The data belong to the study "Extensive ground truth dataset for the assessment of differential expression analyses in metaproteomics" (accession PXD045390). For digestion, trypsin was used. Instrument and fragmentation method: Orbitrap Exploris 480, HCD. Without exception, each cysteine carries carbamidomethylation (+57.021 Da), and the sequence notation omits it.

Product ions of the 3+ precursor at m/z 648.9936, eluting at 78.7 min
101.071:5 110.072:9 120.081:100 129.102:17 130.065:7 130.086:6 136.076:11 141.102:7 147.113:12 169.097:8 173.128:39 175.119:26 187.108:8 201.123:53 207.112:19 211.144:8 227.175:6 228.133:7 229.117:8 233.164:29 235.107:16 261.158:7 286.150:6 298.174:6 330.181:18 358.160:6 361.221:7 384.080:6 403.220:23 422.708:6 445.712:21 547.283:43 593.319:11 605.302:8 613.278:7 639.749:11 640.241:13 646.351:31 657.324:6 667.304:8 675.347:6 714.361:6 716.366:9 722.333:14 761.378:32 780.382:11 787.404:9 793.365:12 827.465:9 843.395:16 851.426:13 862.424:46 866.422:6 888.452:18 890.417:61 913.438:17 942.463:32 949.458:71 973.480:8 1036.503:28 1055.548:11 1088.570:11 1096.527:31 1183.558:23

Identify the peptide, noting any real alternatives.
DLEGNKWVIPASGYHMK (confidence 99%)

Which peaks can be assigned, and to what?
imm H at 110.072; y1-H2O at 129.102; y1-NH3 at 130.086; imm Y at 136.076; y1 at 147.113; a2 at 201.123; b2 at 229.117; b3 at 358.160; y8^2 at 445.712; b6 at 657.324; b13-H2O^2 at 675.347; y6 at 722.333; y7 at 793.365; b7 at 843.395; y8 at 890.417; b8 at 942.463; b9 at 1055.548
Likely interfering peptide: LSFSTDVGESVR (2+, m/z 648.82): y1 at 175.119; y3 at 361.221; y5 at 547.283; y6 at 646.351; y7 at 761.378; y8 at 862.424; y9 at 949.458; y10 at 1096.527; y11 at 1183.558